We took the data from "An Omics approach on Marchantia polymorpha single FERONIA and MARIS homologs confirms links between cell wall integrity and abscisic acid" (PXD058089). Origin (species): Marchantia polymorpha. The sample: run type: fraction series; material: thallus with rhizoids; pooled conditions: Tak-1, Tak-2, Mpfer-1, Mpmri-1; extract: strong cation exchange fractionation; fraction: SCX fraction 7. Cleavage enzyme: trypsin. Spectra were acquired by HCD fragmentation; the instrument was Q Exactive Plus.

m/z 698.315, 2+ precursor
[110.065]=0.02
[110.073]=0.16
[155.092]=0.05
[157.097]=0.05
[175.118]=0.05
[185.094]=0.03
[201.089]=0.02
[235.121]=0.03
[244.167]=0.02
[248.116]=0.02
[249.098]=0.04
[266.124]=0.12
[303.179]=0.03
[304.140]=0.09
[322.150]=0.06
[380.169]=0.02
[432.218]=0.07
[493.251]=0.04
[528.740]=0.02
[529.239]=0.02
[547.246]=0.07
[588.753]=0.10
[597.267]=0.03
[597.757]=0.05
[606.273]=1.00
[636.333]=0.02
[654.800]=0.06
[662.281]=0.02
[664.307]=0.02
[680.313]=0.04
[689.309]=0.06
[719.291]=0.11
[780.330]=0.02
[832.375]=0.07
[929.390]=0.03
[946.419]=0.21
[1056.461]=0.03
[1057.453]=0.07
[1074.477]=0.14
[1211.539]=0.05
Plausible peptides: {"SPHQNLGDDEAGR": 0.99}
Modifications: none
Matched intensity: 87%
Bond coverage: 10 of 12
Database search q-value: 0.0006
Protein match: O-methyltransferase domain-containing protein (AXG93_1474s1040, A0A176WA84)
Protein positions: 2-14
Neutral mass: 1394.615 Da
Order not fixed by the main ion series: G7-D8, A11-G12
Fragment ions:
ion	m/z
y1	175.118
y3	303.179
y4	432.218
y5	547.246
y7	719.291
y8	832.375
y9	946.419
y10	1074.477
y11	1211.539
y11++	606.273
y12++	654.800
b2	185.094
b3	322.150
y5-H2O	529.239
y9-NH3	929.390
y10-H2O	1056.461
y10-NH3	1057.453
y10-H2O++	528.740
y11-H2O++	597.267
y11-NH3++	597.757
b3-H2O	304.140
a2	157.097
precursor-H2O++	689.309
int HQ	266.124
int HQN	380.169
int HQNL	493.251
Imm-H	110.073